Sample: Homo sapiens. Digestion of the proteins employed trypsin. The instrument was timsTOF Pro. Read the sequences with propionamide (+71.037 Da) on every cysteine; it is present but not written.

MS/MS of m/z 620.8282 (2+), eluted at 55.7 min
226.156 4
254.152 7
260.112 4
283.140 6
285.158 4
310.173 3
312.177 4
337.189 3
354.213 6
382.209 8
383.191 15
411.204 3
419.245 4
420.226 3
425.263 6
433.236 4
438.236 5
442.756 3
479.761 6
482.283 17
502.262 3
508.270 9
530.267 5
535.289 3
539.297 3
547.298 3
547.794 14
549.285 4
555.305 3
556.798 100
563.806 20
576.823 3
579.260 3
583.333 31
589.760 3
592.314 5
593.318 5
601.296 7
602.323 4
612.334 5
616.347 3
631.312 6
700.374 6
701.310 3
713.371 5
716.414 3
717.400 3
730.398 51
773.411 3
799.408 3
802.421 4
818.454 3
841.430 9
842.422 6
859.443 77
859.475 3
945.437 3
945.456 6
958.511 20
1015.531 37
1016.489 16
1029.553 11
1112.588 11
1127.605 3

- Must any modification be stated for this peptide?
  No, there is none to report.

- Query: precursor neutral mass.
  It is 1239.642 Da, since (m/z − 1.00728) × 2 gives that value.

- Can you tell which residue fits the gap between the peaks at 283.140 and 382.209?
  The difference is 99.069, which corresponds to valine (V), residue mass 99.068.

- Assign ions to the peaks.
  y(2)+ 312.177; y(3)+ 425.263; y(4)+ 482.283; y(5)+ 583.333; y(6)+ 730.398; y(7)+ 859.443; y(8)+ 958.511; y(8)++ 479.761; y(9)+ 1015.531; y(9)++ 508.270; y(10)+ 1112.588; y(10)++ 556.798; y(11)++ 592.314; b(4)+ 283.140; b(5)+ 382.209; y(6)-NH3+ 713.371; y(7)-H2O+ 841.430; y(7)-NH3+ 842.422; y(10)-H2O++ 547.794; a(5)+ 354.213; internal-PGV 254.152; internal-PGVE 383.191; internal-PGVEFT 631.312

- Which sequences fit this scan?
  - GAPGVEFTGLHR (0.99)

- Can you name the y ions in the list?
  y2, y3, y4, y5, y6, y7, y8, y9, y10 and y11.

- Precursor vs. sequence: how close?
  That is an error of +4.7 ppm, since the calculated m/z is 620.8253.

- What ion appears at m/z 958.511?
  That peak, m/z 958.511, is y(8)+: the last 8 residues (VEFTGLHR), charge 1+.